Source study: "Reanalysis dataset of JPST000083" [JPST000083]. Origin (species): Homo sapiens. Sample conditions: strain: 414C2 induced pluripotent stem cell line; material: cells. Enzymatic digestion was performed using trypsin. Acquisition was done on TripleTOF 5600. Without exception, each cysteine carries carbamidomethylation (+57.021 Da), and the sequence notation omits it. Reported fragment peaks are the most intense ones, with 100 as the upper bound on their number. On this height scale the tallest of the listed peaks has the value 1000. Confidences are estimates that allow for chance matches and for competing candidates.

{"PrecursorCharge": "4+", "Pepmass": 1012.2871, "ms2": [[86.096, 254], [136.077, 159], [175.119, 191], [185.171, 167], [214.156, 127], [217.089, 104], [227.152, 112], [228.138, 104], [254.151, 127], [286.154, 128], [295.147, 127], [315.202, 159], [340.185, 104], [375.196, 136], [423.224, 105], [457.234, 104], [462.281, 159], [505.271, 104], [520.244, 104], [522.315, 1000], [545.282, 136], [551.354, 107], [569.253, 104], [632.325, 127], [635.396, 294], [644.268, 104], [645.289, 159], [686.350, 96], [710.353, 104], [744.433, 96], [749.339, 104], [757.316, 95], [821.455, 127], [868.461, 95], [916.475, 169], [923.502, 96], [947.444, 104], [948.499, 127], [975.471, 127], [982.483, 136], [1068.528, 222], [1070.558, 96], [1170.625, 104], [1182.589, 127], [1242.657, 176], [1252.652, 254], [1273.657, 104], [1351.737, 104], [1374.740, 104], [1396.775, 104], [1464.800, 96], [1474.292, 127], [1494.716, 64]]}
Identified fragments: 175.119 [y1 +R], 522.315 [y4 +PLH], 635.396 [y5 +L], 1068.528 [y8 +SCW], 1252.652 [y10 +AL], 1351.737 [y11 +V], 1464.800 [y12 +I], 916.475 [b10], 295.147 [y2-NH3], 1170.625 [b13-NH3], 551.354 [internal-PLAGIV], 86.096 [L/I immonium], 136.077 [Y immonium]
Top candidate: IVLGGFSQGGALSLYTALTCPHPLAGIVALSCWLPLHR
Reliability: about even
Not ruled out: none